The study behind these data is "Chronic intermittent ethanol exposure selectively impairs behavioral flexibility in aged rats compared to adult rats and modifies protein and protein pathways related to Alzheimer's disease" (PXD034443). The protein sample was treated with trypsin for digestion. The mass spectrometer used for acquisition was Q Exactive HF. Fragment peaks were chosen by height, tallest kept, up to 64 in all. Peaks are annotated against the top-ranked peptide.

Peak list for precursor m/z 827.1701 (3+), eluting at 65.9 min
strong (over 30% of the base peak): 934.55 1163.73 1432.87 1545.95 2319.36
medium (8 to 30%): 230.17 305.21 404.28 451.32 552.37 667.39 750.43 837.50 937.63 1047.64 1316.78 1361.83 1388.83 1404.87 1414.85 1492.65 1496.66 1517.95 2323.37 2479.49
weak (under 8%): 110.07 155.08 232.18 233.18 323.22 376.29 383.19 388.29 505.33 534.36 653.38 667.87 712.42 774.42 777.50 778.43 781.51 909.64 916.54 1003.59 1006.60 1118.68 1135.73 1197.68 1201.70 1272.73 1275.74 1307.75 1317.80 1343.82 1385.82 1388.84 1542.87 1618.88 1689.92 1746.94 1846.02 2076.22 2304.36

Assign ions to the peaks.
y1 +K[TMTpro] (451.32) | y2 +T (552.37) | y3 +D (667.39) | y5 +GL (837.50) | y6 +P (934.55) | y7 +L (1047.64) | y8 +A (1118.68) | y10 +PT (1316.78) | y12 +PE (1542.87) | y14 +TK[TMTpro] (2076.22) | b1 +[TMTpro]-V (404.28) | b2 +T (505.33) | b3 +K[TMTpro] (937.63) | b5 +PE (1163.73) | b7 +PT (1361.83) | b8 +A (1432.87) | b9 +L (1545.95) | y2-H2O (534.36) | y6-H2O (916.54) | b7-H2O (1343.82) | b8-H2O (1414.85) | a1 (376.29) | a3 (909.64) | a5 (1135.73) | a8 (1404.87) | a9 (1517.95) | p (2479.49) | PG internal (155.08) | PGLD internal (383.19) | whole tag (305.21)

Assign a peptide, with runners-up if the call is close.
* [TMTpro]-VTK[TMTpro]PEPTALPGLDTK[TMTpro]	0.99

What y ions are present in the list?
y1, y2, y3, y5, y6, y7, y8, y10, y12 and y14.

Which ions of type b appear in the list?
b1, b2, b3, b5, b7, b8 and b9.